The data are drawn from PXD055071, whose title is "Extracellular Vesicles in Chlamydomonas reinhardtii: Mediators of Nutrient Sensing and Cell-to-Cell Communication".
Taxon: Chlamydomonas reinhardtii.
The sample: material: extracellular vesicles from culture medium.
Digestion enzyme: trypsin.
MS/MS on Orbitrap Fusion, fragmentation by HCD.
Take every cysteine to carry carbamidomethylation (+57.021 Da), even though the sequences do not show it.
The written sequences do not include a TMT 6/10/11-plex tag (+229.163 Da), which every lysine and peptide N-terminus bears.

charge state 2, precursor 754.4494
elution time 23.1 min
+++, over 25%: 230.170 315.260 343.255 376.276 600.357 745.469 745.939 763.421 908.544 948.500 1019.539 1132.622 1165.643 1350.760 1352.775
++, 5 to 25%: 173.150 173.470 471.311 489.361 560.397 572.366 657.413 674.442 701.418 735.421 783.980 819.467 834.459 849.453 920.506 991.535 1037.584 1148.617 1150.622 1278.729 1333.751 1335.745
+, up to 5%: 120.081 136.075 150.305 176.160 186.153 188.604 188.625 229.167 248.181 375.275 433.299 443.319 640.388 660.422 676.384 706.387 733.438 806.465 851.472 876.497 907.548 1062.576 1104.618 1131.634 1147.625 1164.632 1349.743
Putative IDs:
* IQEYANAIK (almost certain)
Formula: C63[13C]8H116N14[15N]2O19
Calculated mass: 1506.8812 Da
Precursor error: +2.0 ppm
Matched intensity: 67%
Bonds covered: 8 of 8
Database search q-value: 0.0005
Observed mass: 1506.884 Da
Residues whose order the peaks leave open: none
Assigned peaks: y1 +K at 376.276; y2 +I at 489.361; y3 +A at 560.397; y4 +N at 674.442; y6 +YA at 908.544; y7 +E at 1037.584; y8 +Q at 1165.643; b1 +I at 343.255; b2 +Q at 471.311; b3 +E at 600.357; b4 +Y at 763.421; b5 +A at 834.459; b6 +N at 948.500; b7 +A at 1019.539; b8 +I at 1132.622; y4-17 at 657.413; y8-18 at 1147.625; y8-17 at 1148.617; a1 at 315.260; a2 at 443.319; a3 at 572.366; a4 at 735.421; a5 at 806.465; a6 at 920.506; prec-17^2+ at 745.939; Imm-Y at 136.075; intact tag at 230.170